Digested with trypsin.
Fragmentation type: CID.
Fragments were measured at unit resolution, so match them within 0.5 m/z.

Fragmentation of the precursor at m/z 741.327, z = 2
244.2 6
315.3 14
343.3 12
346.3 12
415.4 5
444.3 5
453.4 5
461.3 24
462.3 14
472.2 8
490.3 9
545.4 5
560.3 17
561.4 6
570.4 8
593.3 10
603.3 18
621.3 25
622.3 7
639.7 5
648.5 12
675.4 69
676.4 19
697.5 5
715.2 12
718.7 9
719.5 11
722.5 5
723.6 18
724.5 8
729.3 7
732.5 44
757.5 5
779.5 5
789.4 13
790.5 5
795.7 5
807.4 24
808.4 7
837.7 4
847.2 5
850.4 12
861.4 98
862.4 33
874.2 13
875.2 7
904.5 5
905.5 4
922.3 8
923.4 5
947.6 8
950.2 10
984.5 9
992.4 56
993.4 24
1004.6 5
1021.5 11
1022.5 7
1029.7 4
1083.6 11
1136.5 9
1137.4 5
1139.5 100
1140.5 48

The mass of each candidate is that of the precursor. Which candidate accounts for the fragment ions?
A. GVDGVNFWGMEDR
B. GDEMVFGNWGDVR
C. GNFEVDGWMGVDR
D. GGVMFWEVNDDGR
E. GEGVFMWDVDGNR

The answer is E. For the b and y ions, the match counts are 1 for A, 2 for B, 2 for C, 4 for D and 17 for E.

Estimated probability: 99%
Peak labels: 244.2 is b3 | 315.3 is a4 | 343.3 is b4 | 346.3 is y3 | 444.3 is y4-NH3 | 461.3 is y4 | 472.2 is b5-H2O | 490.3 is b5 | 560.3 is y5 | 561.4 is y5 13C | 570.4 is y9++ | 593.3 is a6 | 603.3 is b6-H2O | 621.3 is b6 | 622.3 is b6 13C | 648.5 is y11++ | 675.4 is y6 | 676.4 is y6 13C | 732.5 is p-H2O++ | 779.5 is a7 | 789.4 is b7-H2O | 790.5 is b7-H2O 13C | 807.4 is b7 | 808.4 is b7 13C | 861.4 is y7 | 862.4 is y7 13C | 904.5 is b8-H2O | 922.3 is b8 | 923.4 is b8 13C | 992.4 is y8 | 993.4 is y8 13C | 1021.5 is b9 | 1022.5 is b9 13C | 1136.5 is b10 | 1137.4 is b10 13C | 1139.5 is y9 | 1140.5 is y9 13C